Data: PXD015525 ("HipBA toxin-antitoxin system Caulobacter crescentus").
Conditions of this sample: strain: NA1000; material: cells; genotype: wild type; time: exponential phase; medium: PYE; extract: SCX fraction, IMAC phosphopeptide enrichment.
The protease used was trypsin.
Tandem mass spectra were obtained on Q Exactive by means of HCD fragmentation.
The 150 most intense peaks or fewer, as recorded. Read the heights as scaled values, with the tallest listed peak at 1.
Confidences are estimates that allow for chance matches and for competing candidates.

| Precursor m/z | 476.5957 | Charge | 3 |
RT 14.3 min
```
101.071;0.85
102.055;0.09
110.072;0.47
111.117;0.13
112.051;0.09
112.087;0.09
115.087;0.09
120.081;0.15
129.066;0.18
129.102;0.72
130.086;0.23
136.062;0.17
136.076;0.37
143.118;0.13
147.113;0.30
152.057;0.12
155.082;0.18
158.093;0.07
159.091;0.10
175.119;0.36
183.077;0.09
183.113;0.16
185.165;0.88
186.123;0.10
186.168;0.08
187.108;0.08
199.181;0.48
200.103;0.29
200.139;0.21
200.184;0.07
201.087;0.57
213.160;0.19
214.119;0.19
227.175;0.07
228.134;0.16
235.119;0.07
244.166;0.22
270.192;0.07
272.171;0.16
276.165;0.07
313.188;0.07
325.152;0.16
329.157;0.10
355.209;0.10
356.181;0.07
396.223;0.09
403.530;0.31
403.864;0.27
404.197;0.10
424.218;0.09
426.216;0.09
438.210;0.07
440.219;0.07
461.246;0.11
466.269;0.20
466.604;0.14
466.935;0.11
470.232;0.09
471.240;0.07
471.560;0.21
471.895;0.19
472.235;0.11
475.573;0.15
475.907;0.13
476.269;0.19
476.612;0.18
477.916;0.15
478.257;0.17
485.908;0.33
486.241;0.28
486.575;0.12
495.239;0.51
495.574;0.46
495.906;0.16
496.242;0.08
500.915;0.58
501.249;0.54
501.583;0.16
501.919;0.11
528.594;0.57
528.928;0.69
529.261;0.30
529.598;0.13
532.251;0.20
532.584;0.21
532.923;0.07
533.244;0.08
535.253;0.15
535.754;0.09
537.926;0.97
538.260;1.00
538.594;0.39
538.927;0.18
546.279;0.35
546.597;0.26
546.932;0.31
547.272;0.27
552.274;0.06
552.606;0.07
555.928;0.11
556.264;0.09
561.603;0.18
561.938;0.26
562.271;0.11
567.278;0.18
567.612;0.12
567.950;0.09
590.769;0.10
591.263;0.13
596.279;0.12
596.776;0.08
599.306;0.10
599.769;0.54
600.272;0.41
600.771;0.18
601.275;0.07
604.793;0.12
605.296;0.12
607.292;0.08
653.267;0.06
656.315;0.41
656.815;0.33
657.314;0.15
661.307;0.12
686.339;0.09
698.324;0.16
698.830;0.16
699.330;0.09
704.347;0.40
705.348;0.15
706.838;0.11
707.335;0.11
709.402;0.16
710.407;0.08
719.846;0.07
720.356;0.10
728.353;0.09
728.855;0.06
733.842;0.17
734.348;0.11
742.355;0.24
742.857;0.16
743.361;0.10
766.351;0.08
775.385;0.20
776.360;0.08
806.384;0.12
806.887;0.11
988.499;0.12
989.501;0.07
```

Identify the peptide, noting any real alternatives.
LVQVNVAPHDAHK - 0.99

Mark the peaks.
a2 = 185.165, imm Q = 101.071, y1-H2O = 129.102, imm H = 110.072, y6 = 704.347, y1 = 147.113, y1-NH3 = 130.086, y7 = 775.385, b2 = 213.160, y6 isotope = 705.348, y9 = 988.499, y11-H2O(2+) = 599.306, y3 = 355.209, y4 = 470.232, y6-H2O = 686.339, a2 isotope = 186.168, y5 = 607.292, y9 isotope = 989.501

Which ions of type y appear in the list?
y1, y3, y4, y5, y6, y7 and y9.

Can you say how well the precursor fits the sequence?
theoretical_mz=476.5966; error=-2.0 ppm.

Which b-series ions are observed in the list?
b2.

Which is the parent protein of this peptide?
Myo-inositol catabolism protein IolD (iolD, A0A0H3C735), residues 324 to 336.